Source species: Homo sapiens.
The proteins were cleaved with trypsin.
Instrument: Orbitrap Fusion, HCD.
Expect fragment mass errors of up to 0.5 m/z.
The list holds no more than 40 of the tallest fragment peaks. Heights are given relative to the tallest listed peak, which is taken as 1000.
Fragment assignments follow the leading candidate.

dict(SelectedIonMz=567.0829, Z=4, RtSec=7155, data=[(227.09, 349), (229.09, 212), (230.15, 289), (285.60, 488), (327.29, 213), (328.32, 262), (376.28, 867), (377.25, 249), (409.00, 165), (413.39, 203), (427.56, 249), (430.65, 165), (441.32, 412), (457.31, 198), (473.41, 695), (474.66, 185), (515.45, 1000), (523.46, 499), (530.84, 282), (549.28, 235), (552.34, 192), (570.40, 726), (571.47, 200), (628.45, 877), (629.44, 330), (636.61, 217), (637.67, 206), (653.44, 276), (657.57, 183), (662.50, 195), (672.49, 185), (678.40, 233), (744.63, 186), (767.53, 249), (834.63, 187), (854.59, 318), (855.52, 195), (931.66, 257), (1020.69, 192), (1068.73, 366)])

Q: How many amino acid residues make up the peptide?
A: Number of residues: 17.

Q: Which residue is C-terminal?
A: It is lysine (K).

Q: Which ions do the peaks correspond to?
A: y(1) +K(tmt) 376.28, y(2) +P 473.41, y(3) +P 570.40, y(4) +S 657.57, y(5) +S 744.63, b(3) +(tmt)-GLD 515.45, b(4) +I 628.45, b(6) +PE 854.59, b(8) +VD 1068.73, y(1) 13C 377.25, y(3) 13C 571.47, b(4) 13C 629.44

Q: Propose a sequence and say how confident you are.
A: (tmt)-GLDIPEVDLVIQSSPPK(tmt) (firm)

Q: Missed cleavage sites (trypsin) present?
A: Count: 0.

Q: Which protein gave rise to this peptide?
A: Nucleolar RNA helicase 2 (DDX21, Q9NR30), residues 500 to 516.

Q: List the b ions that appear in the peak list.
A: b3, b4, b6 and b8.

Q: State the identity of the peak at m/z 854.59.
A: m/z 854.59, ion b(6), the first 6 residues (GLDIPE), charge 1+.